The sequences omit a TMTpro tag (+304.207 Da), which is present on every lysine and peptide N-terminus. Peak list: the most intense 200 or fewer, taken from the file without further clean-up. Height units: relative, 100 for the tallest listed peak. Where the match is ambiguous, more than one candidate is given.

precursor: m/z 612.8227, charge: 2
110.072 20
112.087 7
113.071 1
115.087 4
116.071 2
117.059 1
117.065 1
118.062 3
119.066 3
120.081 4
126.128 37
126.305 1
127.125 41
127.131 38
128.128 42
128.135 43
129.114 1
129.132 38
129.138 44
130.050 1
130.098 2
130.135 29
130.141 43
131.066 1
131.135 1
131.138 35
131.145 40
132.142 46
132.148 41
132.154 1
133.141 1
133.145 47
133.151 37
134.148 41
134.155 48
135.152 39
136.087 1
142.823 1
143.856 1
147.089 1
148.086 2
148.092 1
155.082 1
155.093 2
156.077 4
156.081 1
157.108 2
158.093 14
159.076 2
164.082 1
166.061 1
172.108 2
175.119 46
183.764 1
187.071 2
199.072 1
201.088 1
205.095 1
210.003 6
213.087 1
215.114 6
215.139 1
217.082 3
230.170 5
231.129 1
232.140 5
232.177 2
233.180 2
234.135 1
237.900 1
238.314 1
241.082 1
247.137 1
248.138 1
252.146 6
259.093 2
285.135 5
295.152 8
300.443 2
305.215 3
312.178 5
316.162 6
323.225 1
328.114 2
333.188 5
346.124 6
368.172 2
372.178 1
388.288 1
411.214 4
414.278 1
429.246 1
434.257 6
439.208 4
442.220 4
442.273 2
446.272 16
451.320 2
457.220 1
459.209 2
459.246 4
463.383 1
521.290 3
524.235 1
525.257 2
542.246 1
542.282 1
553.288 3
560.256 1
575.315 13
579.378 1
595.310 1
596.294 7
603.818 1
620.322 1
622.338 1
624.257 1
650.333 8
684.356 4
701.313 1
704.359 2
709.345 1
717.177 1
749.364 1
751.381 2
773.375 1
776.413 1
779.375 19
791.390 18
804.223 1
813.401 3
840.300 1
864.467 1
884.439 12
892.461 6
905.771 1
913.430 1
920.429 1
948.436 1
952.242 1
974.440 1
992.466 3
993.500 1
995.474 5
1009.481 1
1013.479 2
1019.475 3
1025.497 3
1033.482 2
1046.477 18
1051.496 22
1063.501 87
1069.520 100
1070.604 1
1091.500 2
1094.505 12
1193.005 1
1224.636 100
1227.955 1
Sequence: ESEELTGR
Probability: 0.99
Other possibilities: none close
Modified residues: only the fixed ones | Chemical formula: C44[13C]7H86N12[15N]2O20 | Theoretical neutral mass: 1223.6318 Da | Error: -0.8 ppm | Matched intensity: 69% | Bond coverage: 7 of 7 | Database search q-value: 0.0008 | Source protein: Coiled-coil domain-containing protein 141 (CCDC141, Q6ZP82) | Position in protein: 747-754 | Protein's organism: Homo sapiens
Peak assignments:
* 112.087 = immonium R-NH3
* 126.128 = tag reporter
* 127.125 = tag reporter
* 127.131 = tag reporter
* 128.128 = tag reporter
* 128.135 = tag reporter
* 129.114 = immonium R
* 129.132 = tag reporter
* 129.138 = tag reporter
* 130.135 = tag reporter
* 130.141 = tag reporter
* 131.135 = tag reporter
* 131.138 = tag reporter
* 131.145 = tag reporter
* 132.142 = tag reporter
* 132.148 = tag reporter
* 132.154 = tag reporter
* 133.141 = tag reporter
* 133.145 = tag reporter
* 133.151 = tag reporter
* 134.148 = tag reporter
* 134.155 = tag reporter
* 135.152 = tag reporter
* 157.108 = y1-H2O
* 158.093 = y1-NH3
* 175.119 = y1
* 215.114 = y2-NH3
* 232.140 = y2
* 305.215 = intact tag
* 316.162 = y3-NH3
* 328.114 = int(SEE-H2O)
* 333.188 = y3
* 346.124 = int(SEE)
* 372.178 = int(EEL)
* 429.246 = y4-NH3
* 434.257 = b1
* 446.272 = y4
* 459.209 = int(SEEL)
* 521.290 = b2
* 575.315 = y5
* 603.818 = precursor-H2O 2+
* 622.338 = a3
* 650.333 = b3
* 704.359 = y6
* 751.381 = a4
* 773.375 = y7-H2O
* 779.375 = b4
* 791.390 = y7
* 864.467 = a5
* 892.461 = b5
* 993.500 = b6
* 1224.636 = precursor

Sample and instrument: The origin of the sample is Homo sapiens. Peptides were produced with trypsin as the protease. Instrument = Q Exactive HF-X. Multiply charged fragments may be listed at their singly charged m/z, since the data were charge-deconvoluted.